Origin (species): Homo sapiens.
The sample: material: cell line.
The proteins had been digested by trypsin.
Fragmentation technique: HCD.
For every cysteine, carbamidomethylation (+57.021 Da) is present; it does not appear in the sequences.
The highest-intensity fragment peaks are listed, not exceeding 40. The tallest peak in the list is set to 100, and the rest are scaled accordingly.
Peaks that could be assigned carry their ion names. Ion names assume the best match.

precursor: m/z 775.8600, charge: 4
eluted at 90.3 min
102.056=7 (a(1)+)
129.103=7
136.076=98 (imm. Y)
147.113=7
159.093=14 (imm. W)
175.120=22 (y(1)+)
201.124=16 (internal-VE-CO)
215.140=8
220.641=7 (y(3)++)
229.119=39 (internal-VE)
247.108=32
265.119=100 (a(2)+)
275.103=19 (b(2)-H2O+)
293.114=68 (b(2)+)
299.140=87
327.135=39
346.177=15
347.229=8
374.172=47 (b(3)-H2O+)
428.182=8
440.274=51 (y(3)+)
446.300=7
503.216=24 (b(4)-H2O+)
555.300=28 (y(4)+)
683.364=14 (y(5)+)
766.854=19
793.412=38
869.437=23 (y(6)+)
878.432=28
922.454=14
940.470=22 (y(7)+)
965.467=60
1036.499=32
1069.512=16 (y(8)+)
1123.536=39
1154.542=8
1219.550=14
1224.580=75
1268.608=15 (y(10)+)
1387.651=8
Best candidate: EYVELCDAAGRPDQEVAQEAWQN(+0.98)HKR
Match confidence: 90%
Next best: nothing close
Modified residues: deamidation on N23
Share of listed intensity explained: 53%
Backbone bonds with an ion: 9 of 25
Protein: Ubiquitin carboxyl-terminal hydrolase 11 (USP11, P51784)
Protein's organism: Homo sapiens
Measured neutral mass: 3099.411 Da